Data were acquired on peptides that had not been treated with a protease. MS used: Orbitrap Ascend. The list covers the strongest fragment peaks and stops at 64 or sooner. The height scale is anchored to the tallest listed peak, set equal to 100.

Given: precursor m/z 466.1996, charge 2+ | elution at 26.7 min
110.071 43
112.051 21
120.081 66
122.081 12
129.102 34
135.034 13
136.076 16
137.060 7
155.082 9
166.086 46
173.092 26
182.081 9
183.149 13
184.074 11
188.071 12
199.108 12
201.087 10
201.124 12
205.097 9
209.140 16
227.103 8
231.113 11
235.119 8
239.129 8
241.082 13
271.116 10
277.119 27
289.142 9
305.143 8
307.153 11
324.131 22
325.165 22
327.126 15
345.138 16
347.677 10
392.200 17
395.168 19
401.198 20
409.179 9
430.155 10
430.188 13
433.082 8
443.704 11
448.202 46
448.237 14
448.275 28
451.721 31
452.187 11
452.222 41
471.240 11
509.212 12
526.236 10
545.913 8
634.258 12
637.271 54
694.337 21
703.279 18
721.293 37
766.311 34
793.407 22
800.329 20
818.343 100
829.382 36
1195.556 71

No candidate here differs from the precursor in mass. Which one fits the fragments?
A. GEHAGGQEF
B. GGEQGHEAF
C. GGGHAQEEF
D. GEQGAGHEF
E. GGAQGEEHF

GEHAGGQEF, candidate A. How many b and y ions does each candidate match? 7 for A, 3 for B, 4 for C, 3 for D and 3 for E.

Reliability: near certain, 99%
Identified fragments:
166.086	y1
324.131	b3
395.168	b4
452.187	b5
509.212	b6
637.271	b7
766.311	b8
277.119	y2-H2O
110.071	H immonium
120.081	F immonium